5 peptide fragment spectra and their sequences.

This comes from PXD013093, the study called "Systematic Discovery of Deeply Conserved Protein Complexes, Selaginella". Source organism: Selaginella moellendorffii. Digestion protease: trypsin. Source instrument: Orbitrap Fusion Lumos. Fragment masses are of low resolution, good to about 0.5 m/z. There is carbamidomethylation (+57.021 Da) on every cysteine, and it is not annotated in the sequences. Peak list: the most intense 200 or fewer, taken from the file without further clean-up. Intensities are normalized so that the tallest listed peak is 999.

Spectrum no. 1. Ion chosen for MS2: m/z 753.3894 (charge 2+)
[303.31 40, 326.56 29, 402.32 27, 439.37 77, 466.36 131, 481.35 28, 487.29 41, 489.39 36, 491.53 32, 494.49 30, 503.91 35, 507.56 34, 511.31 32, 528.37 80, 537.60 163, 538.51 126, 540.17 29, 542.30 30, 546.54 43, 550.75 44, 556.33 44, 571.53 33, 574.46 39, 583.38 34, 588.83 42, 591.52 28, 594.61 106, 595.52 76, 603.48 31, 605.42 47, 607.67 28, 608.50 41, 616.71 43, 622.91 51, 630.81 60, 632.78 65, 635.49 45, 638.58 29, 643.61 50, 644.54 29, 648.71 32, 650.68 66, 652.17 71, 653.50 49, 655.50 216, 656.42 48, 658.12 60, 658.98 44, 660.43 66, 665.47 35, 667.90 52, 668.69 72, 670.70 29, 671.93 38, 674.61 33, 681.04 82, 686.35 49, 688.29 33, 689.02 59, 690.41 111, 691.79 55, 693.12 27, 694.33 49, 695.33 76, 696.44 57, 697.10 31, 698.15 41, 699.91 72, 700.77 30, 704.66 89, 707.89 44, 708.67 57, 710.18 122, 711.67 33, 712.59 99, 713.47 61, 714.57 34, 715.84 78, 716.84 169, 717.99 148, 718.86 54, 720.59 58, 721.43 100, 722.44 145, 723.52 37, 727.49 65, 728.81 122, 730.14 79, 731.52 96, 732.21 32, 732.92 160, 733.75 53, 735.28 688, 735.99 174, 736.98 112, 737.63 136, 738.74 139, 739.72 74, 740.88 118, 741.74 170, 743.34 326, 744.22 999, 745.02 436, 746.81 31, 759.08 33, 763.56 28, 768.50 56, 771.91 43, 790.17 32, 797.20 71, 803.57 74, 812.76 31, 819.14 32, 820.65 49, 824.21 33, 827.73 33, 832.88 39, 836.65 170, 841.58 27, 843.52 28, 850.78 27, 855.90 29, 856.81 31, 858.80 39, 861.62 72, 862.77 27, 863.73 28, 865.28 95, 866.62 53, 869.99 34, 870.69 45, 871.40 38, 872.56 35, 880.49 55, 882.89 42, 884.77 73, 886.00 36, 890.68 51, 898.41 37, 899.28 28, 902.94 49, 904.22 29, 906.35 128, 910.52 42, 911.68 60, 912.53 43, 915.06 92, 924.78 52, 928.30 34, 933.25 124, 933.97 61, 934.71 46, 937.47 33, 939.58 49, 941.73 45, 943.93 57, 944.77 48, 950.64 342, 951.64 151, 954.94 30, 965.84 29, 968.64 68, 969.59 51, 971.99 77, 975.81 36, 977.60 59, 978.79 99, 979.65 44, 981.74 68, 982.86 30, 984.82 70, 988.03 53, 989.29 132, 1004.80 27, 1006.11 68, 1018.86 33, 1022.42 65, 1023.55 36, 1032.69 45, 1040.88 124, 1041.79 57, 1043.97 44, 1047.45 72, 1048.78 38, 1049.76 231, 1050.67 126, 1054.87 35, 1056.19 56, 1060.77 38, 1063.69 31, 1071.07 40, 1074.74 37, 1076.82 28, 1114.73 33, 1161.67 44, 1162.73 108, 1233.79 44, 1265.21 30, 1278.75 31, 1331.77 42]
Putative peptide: GGGTALVNGELAYQR
Probability: 99%
Chemical formula: C64H104N20O22
Stretches of unproven order: G1-A5, E10-L11
Fragment annotation: {"744.22": "p-H2O++", "950.64": "y8", "1049.76": "y9", "836.65": "y7", "537.60": "y4", "466.36": "y3", "1050.67": "y9 isotope", "1040.88": "b12", "1162.73": "y10", "439.37": "b6-H2O", "727.49": "b9", "1041.79": "b12 isotope", "1331.77": "b14", "303.31": "y2"}

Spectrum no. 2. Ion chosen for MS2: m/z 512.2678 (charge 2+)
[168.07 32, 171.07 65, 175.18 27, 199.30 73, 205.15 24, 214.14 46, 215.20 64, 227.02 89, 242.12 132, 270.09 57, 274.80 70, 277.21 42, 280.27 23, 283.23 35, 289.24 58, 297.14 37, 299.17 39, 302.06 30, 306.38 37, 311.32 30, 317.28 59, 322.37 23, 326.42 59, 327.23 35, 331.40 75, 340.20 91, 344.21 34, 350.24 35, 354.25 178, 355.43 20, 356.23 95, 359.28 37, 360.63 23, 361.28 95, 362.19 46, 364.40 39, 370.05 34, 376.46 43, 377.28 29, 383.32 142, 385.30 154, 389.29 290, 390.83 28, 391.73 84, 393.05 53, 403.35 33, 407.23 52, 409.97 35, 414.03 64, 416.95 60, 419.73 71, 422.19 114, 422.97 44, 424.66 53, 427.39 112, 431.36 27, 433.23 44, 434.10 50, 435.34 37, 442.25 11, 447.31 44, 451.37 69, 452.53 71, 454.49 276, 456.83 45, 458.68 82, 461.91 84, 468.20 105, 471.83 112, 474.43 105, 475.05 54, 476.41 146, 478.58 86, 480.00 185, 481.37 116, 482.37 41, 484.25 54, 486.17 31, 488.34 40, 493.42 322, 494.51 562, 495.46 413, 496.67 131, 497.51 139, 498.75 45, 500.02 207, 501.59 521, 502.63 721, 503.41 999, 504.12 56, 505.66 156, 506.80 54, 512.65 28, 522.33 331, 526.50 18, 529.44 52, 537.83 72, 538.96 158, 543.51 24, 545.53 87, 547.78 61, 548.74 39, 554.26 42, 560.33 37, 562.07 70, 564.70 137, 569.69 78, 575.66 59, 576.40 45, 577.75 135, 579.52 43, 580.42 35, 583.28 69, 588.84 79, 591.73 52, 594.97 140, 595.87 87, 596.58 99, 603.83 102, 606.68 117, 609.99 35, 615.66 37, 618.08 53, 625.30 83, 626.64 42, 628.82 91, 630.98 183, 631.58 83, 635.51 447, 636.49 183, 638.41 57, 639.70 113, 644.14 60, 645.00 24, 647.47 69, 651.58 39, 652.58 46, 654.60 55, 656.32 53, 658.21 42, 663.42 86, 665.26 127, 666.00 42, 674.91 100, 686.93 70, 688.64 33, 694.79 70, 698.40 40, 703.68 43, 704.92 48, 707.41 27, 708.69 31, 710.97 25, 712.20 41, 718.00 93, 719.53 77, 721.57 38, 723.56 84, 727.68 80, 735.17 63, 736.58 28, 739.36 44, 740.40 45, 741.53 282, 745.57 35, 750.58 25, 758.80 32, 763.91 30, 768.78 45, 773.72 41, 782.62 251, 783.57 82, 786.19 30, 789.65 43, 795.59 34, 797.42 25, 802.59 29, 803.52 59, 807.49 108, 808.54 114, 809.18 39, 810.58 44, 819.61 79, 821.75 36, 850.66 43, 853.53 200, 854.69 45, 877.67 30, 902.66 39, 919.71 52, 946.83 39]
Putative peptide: LGAFISEMR
Probability: 99%
Chemical formula: C45H74N12O13S
Stretches of unproven order: L1-G2, S6-E7
Fragment annotation: {"503.41": "p-H2O++", "635.51": "y5", "522.33": "y4", "389.29": "b4", "782.62": "y6", "853.53": "y7", "636.49": "y5 isotope", "242.12": "b3", "427.39": "y7++", "783.57": "y6 isotope", "854.69": "y7 isotope", "306.38": "y2", "175.18": "y1"}

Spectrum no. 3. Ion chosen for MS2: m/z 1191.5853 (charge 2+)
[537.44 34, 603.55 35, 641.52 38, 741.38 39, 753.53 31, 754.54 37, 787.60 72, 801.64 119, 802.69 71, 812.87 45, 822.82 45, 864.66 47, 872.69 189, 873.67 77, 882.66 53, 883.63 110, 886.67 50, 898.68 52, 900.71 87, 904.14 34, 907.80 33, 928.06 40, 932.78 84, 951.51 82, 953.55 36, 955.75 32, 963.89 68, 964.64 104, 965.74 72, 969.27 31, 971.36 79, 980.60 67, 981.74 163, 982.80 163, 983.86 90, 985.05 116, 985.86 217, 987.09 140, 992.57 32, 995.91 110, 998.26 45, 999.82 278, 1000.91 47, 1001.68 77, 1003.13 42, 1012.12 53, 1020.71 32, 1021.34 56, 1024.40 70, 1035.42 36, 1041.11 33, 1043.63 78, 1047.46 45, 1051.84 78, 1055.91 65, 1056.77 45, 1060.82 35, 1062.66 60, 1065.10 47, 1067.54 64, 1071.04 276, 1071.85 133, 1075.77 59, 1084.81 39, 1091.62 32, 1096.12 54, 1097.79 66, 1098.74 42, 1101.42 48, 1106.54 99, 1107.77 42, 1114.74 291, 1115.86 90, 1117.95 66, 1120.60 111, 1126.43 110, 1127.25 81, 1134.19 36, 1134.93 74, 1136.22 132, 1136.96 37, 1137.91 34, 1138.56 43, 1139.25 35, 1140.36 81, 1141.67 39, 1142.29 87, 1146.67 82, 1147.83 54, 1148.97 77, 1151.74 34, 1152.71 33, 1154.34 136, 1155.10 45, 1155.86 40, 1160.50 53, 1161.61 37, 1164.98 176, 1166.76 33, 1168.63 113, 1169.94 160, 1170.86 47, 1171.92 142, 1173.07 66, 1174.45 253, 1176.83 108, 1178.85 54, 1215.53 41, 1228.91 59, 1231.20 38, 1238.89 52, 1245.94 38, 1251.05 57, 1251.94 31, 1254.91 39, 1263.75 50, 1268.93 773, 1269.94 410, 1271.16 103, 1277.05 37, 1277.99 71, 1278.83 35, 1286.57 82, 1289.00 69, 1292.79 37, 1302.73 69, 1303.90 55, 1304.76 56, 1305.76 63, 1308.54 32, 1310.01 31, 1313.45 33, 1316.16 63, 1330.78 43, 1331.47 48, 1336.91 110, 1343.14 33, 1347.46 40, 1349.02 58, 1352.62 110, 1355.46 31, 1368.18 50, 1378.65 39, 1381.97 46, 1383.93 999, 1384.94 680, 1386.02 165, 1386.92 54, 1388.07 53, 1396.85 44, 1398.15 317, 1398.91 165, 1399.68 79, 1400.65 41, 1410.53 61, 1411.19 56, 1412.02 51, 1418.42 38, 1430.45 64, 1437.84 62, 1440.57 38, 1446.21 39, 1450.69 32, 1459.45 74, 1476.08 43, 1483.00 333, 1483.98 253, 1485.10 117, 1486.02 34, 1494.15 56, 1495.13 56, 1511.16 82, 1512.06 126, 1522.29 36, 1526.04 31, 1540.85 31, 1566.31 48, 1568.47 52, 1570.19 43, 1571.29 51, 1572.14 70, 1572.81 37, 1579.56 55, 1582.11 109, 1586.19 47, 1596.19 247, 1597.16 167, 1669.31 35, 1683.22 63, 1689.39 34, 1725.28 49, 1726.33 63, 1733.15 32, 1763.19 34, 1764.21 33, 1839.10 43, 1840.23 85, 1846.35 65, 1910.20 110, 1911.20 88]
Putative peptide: TQATAANELVDPWLATYADFGK
Probability: 99%
Chemical formula: C108H160N26O35
Stretches of unproven order: T1-A5, N7-E8, Y17-K22
Fragment annotation: {"1383.93": "y12", "1268.93": "y11", "1384.94": "y12 isotope", "1269.94": "y11 isotope", "1483.00": "y13", "1398.15": "b13", "1114.74": "b11", "999.82": "b10", "1483.98": "y13 isotope", "1596.19": "y14", "985.86": "y9", "872.69": "y8", "1597.16": "y14 isotope", "982.80": "b10-NH3", "981.74": "b10-H2O", "1171.92": "y10", "801.64": "y7", "1910.20": "y17", "883.63": "b9-NH3", "1582.11": "b15", "1115.86": "b11 isotope", "983.86": "b10-NH3 isotope", "1911.20": "y17 isotope", "900.71": "b9", "1511.16": "b14", "873.67": "y8 isotope", "787.60": "b8", "802.69": "y7 isotope", "1173.07": "y10 isotope", "1097.79": "b11-NH3", "1683.22": "b16", "882.66": "b9-H2O", "1000.91": "b10 isotope", "1839.10": "y16", "1098.74": "b11-NH3 isotope", "641.52": "b7-NH3"}

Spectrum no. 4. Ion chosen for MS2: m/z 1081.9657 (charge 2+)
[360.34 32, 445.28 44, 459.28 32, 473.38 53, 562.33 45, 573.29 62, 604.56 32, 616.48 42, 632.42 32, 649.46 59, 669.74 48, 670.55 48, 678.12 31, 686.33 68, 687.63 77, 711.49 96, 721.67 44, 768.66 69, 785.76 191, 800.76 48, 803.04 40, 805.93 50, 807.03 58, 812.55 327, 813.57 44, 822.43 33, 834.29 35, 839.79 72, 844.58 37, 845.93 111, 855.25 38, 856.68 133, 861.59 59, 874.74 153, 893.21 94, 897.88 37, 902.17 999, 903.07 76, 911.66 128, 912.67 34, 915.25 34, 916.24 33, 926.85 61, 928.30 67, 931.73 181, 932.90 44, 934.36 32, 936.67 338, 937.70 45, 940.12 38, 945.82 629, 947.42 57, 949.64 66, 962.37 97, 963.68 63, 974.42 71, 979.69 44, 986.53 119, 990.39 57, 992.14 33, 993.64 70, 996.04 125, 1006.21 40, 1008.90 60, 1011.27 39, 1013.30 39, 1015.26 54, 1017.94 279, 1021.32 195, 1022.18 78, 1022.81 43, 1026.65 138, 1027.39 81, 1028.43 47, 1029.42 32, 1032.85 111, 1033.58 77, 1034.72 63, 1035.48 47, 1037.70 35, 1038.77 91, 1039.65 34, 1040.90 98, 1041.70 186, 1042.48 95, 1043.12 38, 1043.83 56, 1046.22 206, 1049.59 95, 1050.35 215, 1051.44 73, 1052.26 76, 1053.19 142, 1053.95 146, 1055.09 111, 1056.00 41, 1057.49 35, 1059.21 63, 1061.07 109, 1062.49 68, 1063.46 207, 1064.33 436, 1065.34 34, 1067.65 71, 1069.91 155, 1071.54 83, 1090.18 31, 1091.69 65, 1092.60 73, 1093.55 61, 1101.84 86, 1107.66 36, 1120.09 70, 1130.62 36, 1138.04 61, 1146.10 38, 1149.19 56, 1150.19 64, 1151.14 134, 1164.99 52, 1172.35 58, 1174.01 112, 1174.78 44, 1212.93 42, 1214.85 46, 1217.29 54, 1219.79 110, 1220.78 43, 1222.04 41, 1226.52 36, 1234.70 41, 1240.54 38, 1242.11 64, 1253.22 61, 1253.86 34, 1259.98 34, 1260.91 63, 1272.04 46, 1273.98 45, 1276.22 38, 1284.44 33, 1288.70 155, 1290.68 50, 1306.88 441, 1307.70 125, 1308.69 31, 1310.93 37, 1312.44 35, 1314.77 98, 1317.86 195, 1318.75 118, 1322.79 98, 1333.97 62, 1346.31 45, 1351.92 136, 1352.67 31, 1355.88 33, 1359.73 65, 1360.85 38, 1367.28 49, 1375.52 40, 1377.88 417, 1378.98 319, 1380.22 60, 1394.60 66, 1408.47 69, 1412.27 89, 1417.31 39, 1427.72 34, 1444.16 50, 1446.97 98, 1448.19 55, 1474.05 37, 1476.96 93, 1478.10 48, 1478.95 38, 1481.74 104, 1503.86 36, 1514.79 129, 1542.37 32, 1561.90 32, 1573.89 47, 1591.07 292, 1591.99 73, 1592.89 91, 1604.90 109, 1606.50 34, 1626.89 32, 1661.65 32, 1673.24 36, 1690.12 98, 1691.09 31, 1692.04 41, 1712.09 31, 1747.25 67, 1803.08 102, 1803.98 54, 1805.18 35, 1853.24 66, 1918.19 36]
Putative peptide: SWSPTGTEGSFDVYSSDGQR
Probability: 99%
Chemical formula: C92H131N25O36
Stretches of unproven order: P4-T5, G9-F11, S16-D17, G18-R20
Fragment annotation: {"902.17": "y17++", "945.82": "y18++", "936.67": "y18-H2O++", "812.55": "y7", "1317.86": "y12", "1026.65": "y9", "1351.92": "b13", "1514.79": "b14", "911.66": "y8", "1318.75": "y12 isotope", "1604.90": "y15", "1803.08": "y17", "1446.97": "y13", "1038.77": "y19++", "649.46": "y6", "562.33": "y5", "813.57": "y7 isotope", "616.48": "b6", "1234.70": "b12-H2O", "912.67": "y8 isotope", "360.34": "y3"}

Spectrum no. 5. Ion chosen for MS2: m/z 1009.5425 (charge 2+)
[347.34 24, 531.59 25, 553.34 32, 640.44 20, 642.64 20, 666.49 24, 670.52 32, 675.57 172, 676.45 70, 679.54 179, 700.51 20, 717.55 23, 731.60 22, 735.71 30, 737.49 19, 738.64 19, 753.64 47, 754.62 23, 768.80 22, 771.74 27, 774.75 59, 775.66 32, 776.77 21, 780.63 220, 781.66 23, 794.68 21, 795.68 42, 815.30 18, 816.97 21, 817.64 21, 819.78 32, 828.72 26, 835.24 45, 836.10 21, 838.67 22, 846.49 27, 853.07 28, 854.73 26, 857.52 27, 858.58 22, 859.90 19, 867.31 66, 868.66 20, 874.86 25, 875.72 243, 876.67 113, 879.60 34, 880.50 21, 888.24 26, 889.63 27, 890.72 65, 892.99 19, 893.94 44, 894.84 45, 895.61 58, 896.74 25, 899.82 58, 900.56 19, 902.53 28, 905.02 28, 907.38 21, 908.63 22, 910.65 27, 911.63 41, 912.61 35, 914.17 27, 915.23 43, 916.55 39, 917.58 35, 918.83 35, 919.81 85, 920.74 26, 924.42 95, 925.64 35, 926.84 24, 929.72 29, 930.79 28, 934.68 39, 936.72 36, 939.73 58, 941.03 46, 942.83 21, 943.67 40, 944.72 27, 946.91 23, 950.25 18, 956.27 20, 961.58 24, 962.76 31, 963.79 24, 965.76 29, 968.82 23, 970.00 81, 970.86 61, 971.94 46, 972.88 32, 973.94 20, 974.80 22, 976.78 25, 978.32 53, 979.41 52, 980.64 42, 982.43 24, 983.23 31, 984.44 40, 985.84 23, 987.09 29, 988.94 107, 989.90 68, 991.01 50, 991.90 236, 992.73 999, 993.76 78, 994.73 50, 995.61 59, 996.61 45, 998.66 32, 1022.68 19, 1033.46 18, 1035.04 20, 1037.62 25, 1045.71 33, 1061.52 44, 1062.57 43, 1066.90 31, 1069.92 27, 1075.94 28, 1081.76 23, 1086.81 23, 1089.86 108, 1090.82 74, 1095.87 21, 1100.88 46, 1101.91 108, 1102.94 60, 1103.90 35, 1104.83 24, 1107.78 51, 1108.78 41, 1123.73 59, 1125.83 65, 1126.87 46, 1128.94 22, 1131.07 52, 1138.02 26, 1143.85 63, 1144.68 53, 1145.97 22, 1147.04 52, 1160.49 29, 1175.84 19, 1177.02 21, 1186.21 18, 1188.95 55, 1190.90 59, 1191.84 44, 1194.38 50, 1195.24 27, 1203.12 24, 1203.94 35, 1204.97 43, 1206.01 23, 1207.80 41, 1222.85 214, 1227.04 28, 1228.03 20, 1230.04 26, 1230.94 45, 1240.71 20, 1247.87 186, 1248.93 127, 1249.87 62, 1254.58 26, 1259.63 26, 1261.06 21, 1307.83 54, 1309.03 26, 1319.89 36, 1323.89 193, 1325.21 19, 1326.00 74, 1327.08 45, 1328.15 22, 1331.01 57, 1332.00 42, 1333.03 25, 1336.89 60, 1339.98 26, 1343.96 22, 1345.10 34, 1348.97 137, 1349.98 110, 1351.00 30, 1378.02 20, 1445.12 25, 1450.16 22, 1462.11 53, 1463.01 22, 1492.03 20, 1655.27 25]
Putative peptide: VSLADALTGTTITVNTLDGR
Probability: 99%
Chemical formula: C85H148N24O32
Stretches of unproven order: V1-A6, T13-V14, N15-L17, D18-R20
Fragment annotation: {"875.72": "y8", "1247.87": "y12", "675.57": "y6", "1348.97": "y13", "1248.93": "y12 isotope", "876.67": "y8 isotope", "1349.98": "y13 isotope", "1089.86": "y10", "988.94": "y9", "1090.82": "y10 isotope", "1326.00": "b14-H2O", "676.45": "y6 isotope", "989.90": "y9 isotope", "1125.83": "b12-H2O", "1143.85": "b12", "1190.90": "y11", "1462.11": "y14", "1144.68": "b12 isotope", "753.64": "b8-H2O", "1126.87": "b12-H2O isotope", "1327.08": "b14-H2O isotope", "1191.84": "y11 isotope", "670.52": "b7", "929.72": "b10", "771.74": "b8", "828.72": "b9", "347.34": "y3", "754.62": "b8-H2O isotope", "1343.96": "b14", "1463.01": "y14 isotope"}